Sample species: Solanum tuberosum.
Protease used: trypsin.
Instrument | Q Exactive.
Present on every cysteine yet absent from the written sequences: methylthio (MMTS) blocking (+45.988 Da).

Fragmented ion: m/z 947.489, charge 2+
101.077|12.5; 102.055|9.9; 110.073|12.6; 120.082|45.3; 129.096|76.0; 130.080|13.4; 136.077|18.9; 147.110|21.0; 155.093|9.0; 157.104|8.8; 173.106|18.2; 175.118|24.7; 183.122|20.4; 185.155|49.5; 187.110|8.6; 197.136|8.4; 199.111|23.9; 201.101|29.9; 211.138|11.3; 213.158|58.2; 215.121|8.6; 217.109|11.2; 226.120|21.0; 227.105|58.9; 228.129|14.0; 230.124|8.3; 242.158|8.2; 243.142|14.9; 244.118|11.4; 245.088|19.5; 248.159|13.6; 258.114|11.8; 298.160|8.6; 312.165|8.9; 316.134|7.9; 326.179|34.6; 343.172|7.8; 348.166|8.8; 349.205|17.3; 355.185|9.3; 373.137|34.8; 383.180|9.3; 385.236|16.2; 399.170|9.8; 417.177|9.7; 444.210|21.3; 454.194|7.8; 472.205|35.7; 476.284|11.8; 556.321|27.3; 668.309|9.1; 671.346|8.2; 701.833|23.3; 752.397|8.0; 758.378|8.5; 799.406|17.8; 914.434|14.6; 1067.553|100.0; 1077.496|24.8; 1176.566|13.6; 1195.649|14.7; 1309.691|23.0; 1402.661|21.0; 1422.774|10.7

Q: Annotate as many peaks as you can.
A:
175.118,y1
476.284,y4
752.397,y6
1067.553,y9
1195.649,y10
1309.691,y11
1422.774,y12
373.137,b4
472.205,b5
454.194,b5-H2O
444.210,a5
102.055,immonium E
120.082,immonium F

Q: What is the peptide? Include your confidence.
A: GAEDVINKPFAFELSTR (very high)

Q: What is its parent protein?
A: PH domain-containing protein (KY290_029359, A0ABQ7UMK6), residues 84 to 100.

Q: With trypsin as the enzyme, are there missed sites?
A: There are none.